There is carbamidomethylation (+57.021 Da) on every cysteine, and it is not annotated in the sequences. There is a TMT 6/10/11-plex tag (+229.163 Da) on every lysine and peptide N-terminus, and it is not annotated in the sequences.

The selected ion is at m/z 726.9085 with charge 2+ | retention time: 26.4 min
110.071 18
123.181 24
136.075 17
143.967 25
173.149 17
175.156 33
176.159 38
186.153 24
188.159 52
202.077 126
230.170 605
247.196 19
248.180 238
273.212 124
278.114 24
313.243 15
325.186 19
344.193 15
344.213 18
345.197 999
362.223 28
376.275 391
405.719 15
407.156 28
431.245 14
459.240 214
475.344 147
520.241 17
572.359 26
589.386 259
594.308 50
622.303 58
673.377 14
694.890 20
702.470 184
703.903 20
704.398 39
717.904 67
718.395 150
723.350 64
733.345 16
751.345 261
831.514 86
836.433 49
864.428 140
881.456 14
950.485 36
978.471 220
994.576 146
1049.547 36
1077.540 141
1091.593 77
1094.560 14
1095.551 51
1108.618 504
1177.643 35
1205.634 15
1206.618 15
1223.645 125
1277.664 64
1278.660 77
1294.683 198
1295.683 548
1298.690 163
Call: N(+0.98)NYEINVK, almost certain
Modifications: deamidation on N1
Mass error: -0.1 ppm
Matched intensity: 68%
Backbone bonds with an ion: 7 of 7
Observed mass: 1451.802 Da
Order taken from the database: none
Marked peaks: y1 +K at 376.28 | y2 +V at 475.34 | y3 +N at 589.39 | y4 +I at 702.47 | y5 +E at 831.51 | y6 +Y at 994.58 | y7 +N at 1108.62 | b1 +N(+0.98) at 345.20 | b2 +N at 459.24 | b3 +Y at 622.30 | b4 +E at 751.35 | b5 +I at 864.43 | b6 +N at 978.47 | b7 +V at 1077.54 | y3-NH3 at 572.36 | y7-NH3 at 1091.59 | a2 at 431.25 | a3 at 594.31 | a4 at 723.35 | a5 at 836.43 | a7 at 1049.55 | p-H2O(2+) at 717.90 | p-NH3(2+) at 718.40 | internal-NY at 278.11 | internal-NYE at 407.16 | internal-NYEI at 520.24 | imm. Y at 136.08 | whole tag at 230.17

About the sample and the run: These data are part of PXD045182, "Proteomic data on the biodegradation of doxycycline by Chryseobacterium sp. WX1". Sample source (organism): Chryseobacterium sp. P567. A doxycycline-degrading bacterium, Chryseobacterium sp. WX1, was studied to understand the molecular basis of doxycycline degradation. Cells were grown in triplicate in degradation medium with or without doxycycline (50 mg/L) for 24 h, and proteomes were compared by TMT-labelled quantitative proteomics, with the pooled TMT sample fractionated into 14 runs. Enzyme used for proteolysis: trypsin. Mass spectrometer: Orbitrap Exploris 480. Fragmentation method: HCD.